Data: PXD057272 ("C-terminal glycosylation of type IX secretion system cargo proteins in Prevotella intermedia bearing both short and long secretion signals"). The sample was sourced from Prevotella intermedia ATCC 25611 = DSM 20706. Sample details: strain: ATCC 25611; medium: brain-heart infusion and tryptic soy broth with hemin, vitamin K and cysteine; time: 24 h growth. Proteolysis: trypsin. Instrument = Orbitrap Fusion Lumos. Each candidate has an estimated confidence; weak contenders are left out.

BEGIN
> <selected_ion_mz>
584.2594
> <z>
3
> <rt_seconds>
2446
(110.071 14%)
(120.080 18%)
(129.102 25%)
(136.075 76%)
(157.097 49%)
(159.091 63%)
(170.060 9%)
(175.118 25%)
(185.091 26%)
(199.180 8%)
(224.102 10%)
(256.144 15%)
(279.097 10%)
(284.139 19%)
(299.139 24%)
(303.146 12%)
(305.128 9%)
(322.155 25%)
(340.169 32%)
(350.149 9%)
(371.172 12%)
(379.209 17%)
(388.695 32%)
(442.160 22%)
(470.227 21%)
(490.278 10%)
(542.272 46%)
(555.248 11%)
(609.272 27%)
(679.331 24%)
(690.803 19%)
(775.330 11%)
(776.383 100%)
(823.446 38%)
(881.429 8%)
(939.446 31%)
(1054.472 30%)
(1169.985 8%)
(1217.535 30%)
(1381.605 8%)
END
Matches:
  SPWYYDYPHYGFR	99%
Modified residues: none
Molecular formula: C87H103N19O21
Calculated mass: 1749.7576 Da
Precursor error: -0.7 ppm
Matched intensity: 83%
Bond coverage: 11 of 12
Neutral mass: 1749.756 Da
Residues whose order the peaks leave open: G11-F12
Peak annotations:
| m/z | ion |
|---|---|
| 110.071 | immonium H |
| 120.080 | immonium F |
| 136.075 | immonium Y |
| 157.097 | a2 |
| 159.091 | immonium W |
| 175.118 | y1 |
| 185.091 | b2 |
| 256.144 | int. PW-CO |
| 279.097 | int. YD |
| 284.139 | int. PW |
| 322.155 | int. WY-CO |
| 340.169 | y5²⁺ |
| 350.149 | int. WY |
| 371.172 | b3 |
| 379.209 | y3 |
| 388.695 | y6²⁺ |
| 442.160 | int. YYD |
| 470.227 | y7²⁺ |
| 542.272 | y4 |
| 555.248 | y12³⁺ |
| 609.272 | y9²⁺ |
| 679.331 | y5 |
| 690.803 | y10²⁺ |
| 775.330 | y11-NH3²⁺ |
| 776.383 | y6 |
| 939.446 | y7 |
| 1054.472 | y8 |
| 1217.535 | y9 |